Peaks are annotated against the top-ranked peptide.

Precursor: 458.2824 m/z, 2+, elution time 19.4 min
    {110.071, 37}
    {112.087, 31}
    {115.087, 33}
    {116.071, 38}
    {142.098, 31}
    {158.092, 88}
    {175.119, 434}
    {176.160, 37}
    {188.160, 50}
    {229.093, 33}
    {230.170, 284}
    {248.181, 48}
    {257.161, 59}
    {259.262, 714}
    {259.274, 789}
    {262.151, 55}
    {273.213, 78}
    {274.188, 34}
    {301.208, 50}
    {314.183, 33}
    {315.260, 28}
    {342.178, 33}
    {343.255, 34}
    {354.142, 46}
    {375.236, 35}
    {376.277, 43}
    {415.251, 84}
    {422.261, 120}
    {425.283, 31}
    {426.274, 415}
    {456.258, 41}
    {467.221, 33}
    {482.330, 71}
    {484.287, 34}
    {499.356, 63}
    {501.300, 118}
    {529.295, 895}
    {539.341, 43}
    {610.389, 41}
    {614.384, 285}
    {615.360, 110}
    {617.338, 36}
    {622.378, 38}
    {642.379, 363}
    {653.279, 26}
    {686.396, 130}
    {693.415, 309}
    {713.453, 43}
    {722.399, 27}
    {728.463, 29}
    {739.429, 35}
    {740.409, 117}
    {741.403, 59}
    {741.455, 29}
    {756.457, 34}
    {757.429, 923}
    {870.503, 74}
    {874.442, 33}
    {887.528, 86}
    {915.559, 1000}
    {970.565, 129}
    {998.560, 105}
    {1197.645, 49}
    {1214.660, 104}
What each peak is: immonium R-NH3 112.087; y1-NH3 158.092; y1 175.119; internal GGN 229.093; intact tag 230.170; y2-NH3 257.161; a1 273.213; y2 274.188; b1 301.208; internal GGNI 342.178; b3 415.251; y4-NH3 484.287; a4 501.300; b4 529.295; a5 614.384; y6 615.360; b5 642.379; parent 915.559
Sequences that fit:
1. (tmt)-AGGNIVR, 0.99
Bond coverage: 5 of 6 | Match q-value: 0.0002 | Source protein: Putative quinone oxidoreductase YhfP (yhfP, O07615) | Residues: 53-59 | Species: Bacillus subtilis | Measured neutral mass: 914.550 Da
Apparently also in the isolation window: (tmt)-LRQENQISR/3 at m/z 458.27, with y2 262.151; y3 375.236; b2 499.356; y5 617.338; b4 756.457; b5 870.503; y7 874.442; b6 998.560

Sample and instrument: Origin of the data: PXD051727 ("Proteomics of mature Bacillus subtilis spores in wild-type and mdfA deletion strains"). In terms of species, the sample is from Bacillus subtilis PY79. Sample conditions: strain: PY79; material: mature spores; extract: high pH reversed-phase peptide fraction; fraction: 4. Digestion protease: trypsin. Note that the instrument was Orbitrap Fusion.